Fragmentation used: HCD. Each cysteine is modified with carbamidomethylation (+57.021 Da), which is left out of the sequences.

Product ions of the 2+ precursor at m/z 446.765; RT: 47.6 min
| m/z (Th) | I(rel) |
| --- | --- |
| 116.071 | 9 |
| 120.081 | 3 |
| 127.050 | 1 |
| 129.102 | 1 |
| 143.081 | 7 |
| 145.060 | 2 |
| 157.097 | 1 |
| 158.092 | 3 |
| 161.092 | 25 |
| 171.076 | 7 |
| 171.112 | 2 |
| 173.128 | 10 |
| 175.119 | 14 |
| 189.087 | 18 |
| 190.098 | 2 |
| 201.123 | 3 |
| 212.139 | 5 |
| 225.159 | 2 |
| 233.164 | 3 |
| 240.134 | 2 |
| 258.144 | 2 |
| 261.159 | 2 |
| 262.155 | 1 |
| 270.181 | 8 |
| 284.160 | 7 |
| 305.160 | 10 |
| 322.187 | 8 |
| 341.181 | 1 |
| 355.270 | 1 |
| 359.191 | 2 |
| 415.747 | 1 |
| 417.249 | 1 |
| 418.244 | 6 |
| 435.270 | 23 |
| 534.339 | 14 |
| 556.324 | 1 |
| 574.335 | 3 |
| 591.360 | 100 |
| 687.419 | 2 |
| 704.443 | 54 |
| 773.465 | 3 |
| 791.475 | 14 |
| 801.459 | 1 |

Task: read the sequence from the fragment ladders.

The precursor, m/z 446.765 with charge state 2+, has neutral mass 891.515 Da.

y ions read from the C-terminal end; the starting point is water plus a proton (19.018):
y1 175.119: +156.101 = R
y2 322.187: +147.068 = F
y3 435.270: +113.083 = L/I
y4 534.339: +99.069 = V
y5 591.360: +57.021 = G
y6 704.443: +113.083 = L/I
y7 791.475: +87.032 = S
Between the last y ion and the whole peptide (MH+): 101.05 = T

b series, read from the N-terminus, starting from a proton (1.007):
b2 189.087: +188.080 = perhaps G + M, or S + T (order unknown)
b4 359.191: +170.104 = perhaps A + V, or G + L/I (order unknown)

TSLGVLFR matches; calculated mass 891.518 Da. The steps do not tell L from I, so the letters chosen there are not shown by the ladders.

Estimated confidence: high, 99%
Annotation:
m/z 175.119: y_1
m/z 322.187: y_2
m/z 435.270: y_3
m/z 534.339: y_4
m/z 591.360: y_5
m/z 704.443: y_6
m/z 791.475: y_7
m/z 189.087: b_2
m/z 359.191: b_4
m/z 158.092: y_1-NH3
m/z 305.160: y_2-NH3
m/z 418.244: y_3-NH3
m/z 574.335: y_5-NH3
m/z 687.419: y_6-NH3
m/z 773.465: y_7-H2O
m/z 171.076: b_2-H2O
m/z 284.160: b_3-H2O
m/z 341.181: b_4-H2O
m/z 161.092: a_2
m/z 129.102: int GV-CO
m/z 157.097: int GV
m/z 171.112: int LG
m/z 173.128: int SL-CO
m/z 201.123: int SL
m/z 233.164: int LF-CO
m/z 240.134: int SLG-H2O
m/z 258.144: int SLG
m/z 261.159: int LF
m/z 270.181: int LGV
m/z 417.249: int GVLF
m/z 120.081: F immonium